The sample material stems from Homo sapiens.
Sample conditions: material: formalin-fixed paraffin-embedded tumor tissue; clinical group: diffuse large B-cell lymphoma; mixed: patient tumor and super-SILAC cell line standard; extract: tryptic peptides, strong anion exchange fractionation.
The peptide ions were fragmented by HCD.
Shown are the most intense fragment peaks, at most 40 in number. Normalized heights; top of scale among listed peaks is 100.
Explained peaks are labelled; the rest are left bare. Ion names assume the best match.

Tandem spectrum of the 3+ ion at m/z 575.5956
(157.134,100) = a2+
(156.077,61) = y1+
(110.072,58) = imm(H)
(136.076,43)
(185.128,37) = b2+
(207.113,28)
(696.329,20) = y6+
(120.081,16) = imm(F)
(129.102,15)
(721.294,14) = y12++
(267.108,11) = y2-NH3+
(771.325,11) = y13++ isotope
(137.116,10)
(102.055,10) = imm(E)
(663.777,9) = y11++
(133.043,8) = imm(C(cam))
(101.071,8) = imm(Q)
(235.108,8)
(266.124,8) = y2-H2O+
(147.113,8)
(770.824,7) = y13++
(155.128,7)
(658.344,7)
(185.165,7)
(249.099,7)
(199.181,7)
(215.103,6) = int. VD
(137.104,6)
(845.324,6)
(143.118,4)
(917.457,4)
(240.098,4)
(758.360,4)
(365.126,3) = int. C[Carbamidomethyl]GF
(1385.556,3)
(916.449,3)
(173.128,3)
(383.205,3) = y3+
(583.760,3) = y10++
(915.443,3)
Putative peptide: AIVDC[Carbamidomethyl]GFEHPSEVQH
How sure: 0.99
Calculated monoisotopic mass: 1723.7624 Da; Intensity explained: 68%; Backbone bonds with an ion: 7 of 14; Observed mass: 1723.765 Da